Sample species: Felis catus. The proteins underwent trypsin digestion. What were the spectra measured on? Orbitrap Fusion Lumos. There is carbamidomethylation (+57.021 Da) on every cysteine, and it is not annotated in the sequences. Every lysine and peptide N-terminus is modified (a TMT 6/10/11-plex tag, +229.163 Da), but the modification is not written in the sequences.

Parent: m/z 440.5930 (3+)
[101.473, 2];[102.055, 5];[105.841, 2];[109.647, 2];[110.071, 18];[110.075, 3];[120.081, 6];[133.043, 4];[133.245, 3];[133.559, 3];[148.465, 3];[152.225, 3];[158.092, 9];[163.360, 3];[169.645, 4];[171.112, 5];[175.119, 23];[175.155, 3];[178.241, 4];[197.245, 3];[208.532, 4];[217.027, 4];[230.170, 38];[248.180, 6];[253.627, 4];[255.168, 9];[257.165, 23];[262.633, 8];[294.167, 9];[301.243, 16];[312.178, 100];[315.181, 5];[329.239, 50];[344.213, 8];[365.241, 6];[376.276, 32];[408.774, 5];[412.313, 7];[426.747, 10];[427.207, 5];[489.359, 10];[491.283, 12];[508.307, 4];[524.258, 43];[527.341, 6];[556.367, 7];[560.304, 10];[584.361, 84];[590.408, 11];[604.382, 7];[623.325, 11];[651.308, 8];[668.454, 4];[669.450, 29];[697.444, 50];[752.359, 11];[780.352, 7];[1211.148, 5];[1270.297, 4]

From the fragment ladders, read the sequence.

The neutral mass is 1318.757 Da for the 3+ precursor at m/z 440.5930.

Beginning at water plus a proton (19.018), read the y ions from the C-terminus:
y1 175.119: +156.101 = R
y2 312.178: +137.059 = H
y3 427.207: +115.029 = D
y4 524.258: +97.051 = P
y5 623.325: +99.067 = V
Last y ion to whole peptide (MH+): 696.44 = a stretch of undetermined residues

b series, N-terminal residue first, counted from a proton (1.007):
b1 329.239: +328.232 = V with the terminal +229.16
b3 527.341: +198.102 = a gap, perhaps P + T
b4 584.361: +57.020 = G
b5 697.444: +113.083 = L/I

From these steps alone: V[gap 198.102]GLVPDHR. Mass does not tell L from I, so L stands for either.

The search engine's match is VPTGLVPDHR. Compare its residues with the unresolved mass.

PT weighs 198.100, for the gap of 198.102.
Its calculated mass is 1318.756 Da, and the precursor gives 1318.757.

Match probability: 0.99
What each peak is:
ion	m/z
immonium H	110.071
y(1)-NH3	158.092
GL internal	171.112
y(1)	175.119
tag ion	230.170
y(4)-H2O++	253.627
y(4)++	262.633
y(2)-H2O	294.167
a(1)	301.243
y(2)	312.178
b(1)	329.239
y(3)	427.207
y(4)	524.258
b(3)	527.341
a(4)	556.367
b(4)	584.361
y(5)	623.325
a(5)	669.450
b(5)	697.444